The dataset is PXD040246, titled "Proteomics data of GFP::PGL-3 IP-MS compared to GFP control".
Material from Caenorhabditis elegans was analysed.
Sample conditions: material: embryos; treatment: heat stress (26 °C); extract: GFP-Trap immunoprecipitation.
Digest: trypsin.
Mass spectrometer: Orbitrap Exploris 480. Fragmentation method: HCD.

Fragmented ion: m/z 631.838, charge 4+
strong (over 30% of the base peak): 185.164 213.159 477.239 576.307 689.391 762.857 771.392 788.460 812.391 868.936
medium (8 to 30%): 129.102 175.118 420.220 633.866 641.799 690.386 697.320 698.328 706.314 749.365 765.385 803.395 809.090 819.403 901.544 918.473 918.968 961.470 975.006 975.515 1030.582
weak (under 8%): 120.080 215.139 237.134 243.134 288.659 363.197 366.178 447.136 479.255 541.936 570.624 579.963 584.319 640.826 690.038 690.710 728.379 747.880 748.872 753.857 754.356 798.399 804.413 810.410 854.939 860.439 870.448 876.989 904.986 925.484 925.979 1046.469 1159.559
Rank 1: VLEDSDLKKDDVHEIVLVGGSTR
Probability correct: 0.99
Modified residues: none; Formula: C108H182N30O39; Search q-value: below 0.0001; Species: Caenorhabditis elegans; Precursor neutral mass: 2523.323 Da; Order not shown by the fragments: S5-L7, K8-D11, S21-T22
Peak assignments: 175.118 = y1, 185.164 = a2, 213.159 = b2, 215.139 = int. LE-CO, 237.134 = int. VH, 243.134 = int. LE, 288.659 = y6++, 363.197 = y3, 366.178 = int. VHE, 420.220 = y4, 447.136 = int. EDSD, 477.239 = y5, 541.936 = b14+++, 576.307 = y6, 584.319 = y11++, 633.866 = y12++, 689.391 = y7, 690.038 = y19+++, 728.379 = y20+++, 747.880 = b13++, 754.356 = b7-H2O, 771.392 = y21+++, 788.460 = y8, 803.395 = b14-H2O++, 804.413 = y15-NH3++, 809.090 = y22+++, 812.391 = b14++, 868.936 = b15++, 876.989 = y16++, 901.544 = y9, 918.473 = b16++, 918.968 = b16++ isotope, 975.006 = b17++, 975.515 = b17++ isotope, 1030.582 = y10